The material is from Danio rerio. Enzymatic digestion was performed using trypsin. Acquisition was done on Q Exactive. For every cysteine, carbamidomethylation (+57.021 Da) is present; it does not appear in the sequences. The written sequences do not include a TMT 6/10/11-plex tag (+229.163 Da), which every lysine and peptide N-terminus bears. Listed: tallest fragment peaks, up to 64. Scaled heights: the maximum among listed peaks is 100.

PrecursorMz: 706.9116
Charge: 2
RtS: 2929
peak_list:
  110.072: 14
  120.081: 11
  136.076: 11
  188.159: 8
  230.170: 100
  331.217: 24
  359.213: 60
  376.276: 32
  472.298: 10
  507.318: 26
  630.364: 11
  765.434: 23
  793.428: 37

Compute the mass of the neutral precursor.
Neutral mass: 1411.809 Da; formula: (m/z − 1.00728) × 2.

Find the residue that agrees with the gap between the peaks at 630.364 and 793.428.
With a residue mass of 163.063, tyrosine (Y) matches the gap of 163.064.

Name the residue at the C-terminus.
K (lysine).

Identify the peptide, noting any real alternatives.
EITGYIMK - almost certain, 99%

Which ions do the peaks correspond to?
| m/z | ion |
|---|---|
| 136.076 | Y immonium |
| 230.170 | intact tag |
| 331.217 | a1 |
| 359.213 | b1 |
| 376.276 | y1 |
| 472.298 | b2 |
| 507.318 | y2 |
| 630.364 | b4 |
| 765.434 | a5 |
| 793.428 | b5 |

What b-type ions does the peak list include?
b1, b2, b4 and b5.

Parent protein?
Alanine--glyoxylate aminotransferase (agxta, Q6DG86), residues 333 to 340.

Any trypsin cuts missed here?
The peptide contains none.